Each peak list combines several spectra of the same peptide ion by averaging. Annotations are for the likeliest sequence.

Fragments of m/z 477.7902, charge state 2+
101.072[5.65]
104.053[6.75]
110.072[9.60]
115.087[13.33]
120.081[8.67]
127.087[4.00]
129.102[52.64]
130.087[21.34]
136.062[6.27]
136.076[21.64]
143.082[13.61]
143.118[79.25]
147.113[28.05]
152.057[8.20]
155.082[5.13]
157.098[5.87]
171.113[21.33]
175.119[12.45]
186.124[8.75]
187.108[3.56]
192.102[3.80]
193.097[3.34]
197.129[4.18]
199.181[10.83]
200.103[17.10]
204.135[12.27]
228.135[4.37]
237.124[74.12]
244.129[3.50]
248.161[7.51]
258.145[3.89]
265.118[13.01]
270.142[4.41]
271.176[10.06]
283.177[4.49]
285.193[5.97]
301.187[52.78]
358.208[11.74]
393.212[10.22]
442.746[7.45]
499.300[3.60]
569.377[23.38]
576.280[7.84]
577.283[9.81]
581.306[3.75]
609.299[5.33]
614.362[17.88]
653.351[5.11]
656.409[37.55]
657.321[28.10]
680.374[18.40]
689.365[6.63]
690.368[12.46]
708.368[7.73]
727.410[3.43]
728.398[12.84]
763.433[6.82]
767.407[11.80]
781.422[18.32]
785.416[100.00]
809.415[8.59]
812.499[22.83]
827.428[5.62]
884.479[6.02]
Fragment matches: a(2) (115.087), b(2) (143.082), y(1) (175.119), b(3) (200.103), y(5)++ (285.193), y(5) (569.377), y(6) (656.409), y(8) (812.499)
Hits:
1. AAGVSPVVVR	90%
Cleavages seen: 5 of 9
Protein match: Probable HTH-type transcriptional regulator LgoR (lgoR, P39399)
Residues: 118-127
Taxon: Escherichia coli

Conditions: Sample organism: Escherichia coli. The fragments were produced by HCD.